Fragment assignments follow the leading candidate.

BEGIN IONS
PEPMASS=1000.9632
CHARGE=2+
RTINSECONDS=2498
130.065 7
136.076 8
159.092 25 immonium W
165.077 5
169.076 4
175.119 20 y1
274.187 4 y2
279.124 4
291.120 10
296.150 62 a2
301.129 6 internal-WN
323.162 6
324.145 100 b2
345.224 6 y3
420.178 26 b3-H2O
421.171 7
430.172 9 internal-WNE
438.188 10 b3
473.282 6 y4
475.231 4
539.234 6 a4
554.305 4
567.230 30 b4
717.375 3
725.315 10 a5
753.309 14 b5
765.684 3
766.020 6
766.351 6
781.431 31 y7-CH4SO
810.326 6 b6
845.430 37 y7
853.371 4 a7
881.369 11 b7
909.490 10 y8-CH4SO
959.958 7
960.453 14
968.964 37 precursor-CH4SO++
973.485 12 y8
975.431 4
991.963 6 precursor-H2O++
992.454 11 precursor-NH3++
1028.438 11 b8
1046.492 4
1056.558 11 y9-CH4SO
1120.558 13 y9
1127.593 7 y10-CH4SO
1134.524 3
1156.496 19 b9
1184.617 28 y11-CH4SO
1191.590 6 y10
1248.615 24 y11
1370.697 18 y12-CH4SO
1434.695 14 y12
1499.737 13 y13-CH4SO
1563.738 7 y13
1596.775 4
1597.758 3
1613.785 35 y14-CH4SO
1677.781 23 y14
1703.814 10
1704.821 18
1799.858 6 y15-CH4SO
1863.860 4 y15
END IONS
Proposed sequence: HWNEWGAFQPQM[Oxidation]QAVR
Posterior probability: 99%
Elemental formula: C90H125N27O24S | Calculated monoisotopic mass: 1999.9111 Da | Mass error: +0.3 ppm | Intensity explained: 84% | Bonds covered: 13 of 15 | Species: Bos taurus

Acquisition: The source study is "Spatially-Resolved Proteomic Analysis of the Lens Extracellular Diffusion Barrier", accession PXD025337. Organism of origin: Bos taurus. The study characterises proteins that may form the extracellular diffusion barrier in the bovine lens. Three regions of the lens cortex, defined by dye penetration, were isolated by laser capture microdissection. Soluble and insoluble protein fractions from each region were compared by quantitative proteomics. Recorded for this sample: material: lens cortex (laser capture microdissected). Digestion protease: trypsin. Spectra from Q Exactive Plus, fragmentation method HCD.